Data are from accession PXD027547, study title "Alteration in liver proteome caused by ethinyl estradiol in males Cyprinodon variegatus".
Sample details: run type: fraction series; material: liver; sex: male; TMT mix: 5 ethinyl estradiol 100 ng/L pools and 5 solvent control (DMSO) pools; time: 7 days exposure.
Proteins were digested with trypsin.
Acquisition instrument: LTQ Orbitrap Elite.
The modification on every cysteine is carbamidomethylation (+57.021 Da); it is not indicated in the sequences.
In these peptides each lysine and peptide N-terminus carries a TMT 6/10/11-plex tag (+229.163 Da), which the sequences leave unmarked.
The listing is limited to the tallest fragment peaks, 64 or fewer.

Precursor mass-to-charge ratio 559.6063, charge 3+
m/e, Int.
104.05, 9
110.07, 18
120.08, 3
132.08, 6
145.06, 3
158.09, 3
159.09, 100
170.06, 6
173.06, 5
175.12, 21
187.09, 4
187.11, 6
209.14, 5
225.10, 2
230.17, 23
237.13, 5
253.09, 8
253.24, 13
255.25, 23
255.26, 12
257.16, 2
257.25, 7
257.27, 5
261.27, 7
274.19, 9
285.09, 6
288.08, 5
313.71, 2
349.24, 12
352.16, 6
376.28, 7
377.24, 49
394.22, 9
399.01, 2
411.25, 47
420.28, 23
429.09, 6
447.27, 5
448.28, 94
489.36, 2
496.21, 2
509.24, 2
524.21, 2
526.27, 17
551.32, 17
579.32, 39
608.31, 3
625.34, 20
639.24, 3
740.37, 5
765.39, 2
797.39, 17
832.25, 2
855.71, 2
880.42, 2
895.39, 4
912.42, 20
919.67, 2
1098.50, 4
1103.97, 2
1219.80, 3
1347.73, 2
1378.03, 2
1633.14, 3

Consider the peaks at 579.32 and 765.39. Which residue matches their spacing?
Observed 186.07, residue mass 186.08, matched to tryptophan (W).

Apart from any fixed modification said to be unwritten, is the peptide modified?
Yes. Modification entry: deamidation on N5.

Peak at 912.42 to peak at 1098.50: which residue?
The observed gap, 186.08, agrees with the residue mass of tryptophan (W), 186.08.

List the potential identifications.
FAMWN[Deamidated]GDVDHVR
Est. probability: 99%

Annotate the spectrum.
y1 175.12; y2 274.19; y3 411.25; y4 526.27; y5 625.34; y6 740.37; y7 797.39; y8 912.42; y9 1098.50; b1 377.24; b2 448.28; b3 579.32; b4 765.39; b5 880.42; y1-NH3 158.09; y2-NH3 257.16; y3-NH3 394.22; y4-NH3 509.24; y5-NH3 608.31; y8-NH3 895.39; a1 349.24; a2 420.28; a3 551.32; int. N[Deamidated]G-CO 145.06; int. N[Deamidated]G 173.06; int. HV-CO 209.14; int. DH-CO 225.10; int. HV 237.13; int. DH 253.09; int. N[Deamidated]GD 288.08; int. VDH 352.16; imm(M) 104.05; imm(H) 110.07; imm(F) 120.08; imm(W) 159.09; whole tag 230.17

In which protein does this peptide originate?
Hydroxysteroid (11-beta) dehydrogenase 1-like a (A0A3Q2EB19), residues 125 to 136.

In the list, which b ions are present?
b1, b2, b3, b4 and b5.

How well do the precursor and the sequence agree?
The error is -0.5 ppm relative to the theoretical m/z of 559.6066.